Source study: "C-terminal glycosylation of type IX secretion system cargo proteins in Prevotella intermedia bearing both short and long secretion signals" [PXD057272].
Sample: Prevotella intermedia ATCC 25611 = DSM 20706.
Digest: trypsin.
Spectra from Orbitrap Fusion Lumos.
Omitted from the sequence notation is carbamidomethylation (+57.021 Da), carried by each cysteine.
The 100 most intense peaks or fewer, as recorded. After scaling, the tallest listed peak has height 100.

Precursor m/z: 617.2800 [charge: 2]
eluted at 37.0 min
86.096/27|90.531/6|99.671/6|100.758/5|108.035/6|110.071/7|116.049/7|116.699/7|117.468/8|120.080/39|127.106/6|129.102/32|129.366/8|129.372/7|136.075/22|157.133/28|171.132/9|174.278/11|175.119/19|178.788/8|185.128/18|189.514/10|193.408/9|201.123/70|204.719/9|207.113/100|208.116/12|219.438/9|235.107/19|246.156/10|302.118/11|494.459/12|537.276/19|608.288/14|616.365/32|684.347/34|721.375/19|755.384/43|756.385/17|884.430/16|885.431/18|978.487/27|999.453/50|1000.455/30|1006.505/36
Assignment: SFDEAFQYAR - 0.99
Molecular formula: C56H76N14O18; Theoretical neutral mass: 1232.5462 Da; Error: -0.6 ppm; Explained intensity: 49%; Bond coverage: 7 of 9; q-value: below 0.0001; Observed mass: 1232.545 Da; Order not shown by the fragments: S1-F2, Q7-Y8
Fragment ions: 175.119 y1, 246.156 y2, 537.276 y4, 684.347 y5, 755.384 y6, 884.430 y7, 999.453 y8, 235.107 b2, 207.113 a2, 120.080 imm. F, 136.075 imm. Y, 208.116 a2 13C, 756.385 y6 13C, 885.431 y7 13C, 1000.455 y8 13C